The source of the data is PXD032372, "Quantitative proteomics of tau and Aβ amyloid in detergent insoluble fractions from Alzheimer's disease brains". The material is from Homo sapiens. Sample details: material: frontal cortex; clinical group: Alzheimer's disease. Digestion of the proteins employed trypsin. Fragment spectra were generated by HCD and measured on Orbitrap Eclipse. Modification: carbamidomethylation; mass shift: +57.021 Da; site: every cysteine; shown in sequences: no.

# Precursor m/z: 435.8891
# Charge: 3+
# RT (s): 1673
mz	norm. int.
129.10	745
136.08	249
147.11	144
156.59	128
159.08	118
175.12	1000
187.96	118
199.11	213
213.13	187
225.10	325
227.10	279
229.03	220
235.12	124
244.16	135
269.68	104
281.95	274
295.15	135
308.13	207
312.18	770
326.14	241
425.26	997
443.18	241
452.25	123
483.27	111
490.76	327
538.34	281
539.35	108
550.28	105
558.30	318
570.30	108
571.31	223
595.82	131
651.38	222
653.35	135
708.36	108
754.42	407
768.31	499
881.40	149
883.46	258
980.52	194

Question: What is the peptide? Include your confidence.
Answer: TSHPETDILHR
Assignment confidence: confident, 99%
Other contenders: none found

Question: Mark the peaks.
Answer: 156.59: y2^2, 175.12: y1, 199.11: int PE-CO, 213.13: y3^2, 225.10: int SH, 227.10: int PE, 235.12: int HP, 269.68: y4^2, 295.15: y2-NH3, 308.13: b3-H2O, 312.18: y2, 326.14: b3, 425.26: y3, 443.18: int PETD, 490.76: y8^2, 538.34: y4, 550.28: y9-H2O^2, 754.42: y6, 768.31: b7, 881.40: b8, 883.46: y7, 980.52: y8

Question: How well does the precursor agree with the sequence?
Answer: Calculated m/z 435.8897 implies an error of -1.4 ppm.

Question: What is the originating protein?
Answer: Proline-rich protein 12 (PRR12, Q9ULL5), residues 37 to 47.

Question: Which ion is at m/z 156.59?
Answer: Peak m/z 156.59 -> y2^2: the last 2 residues (HR), charge 2+.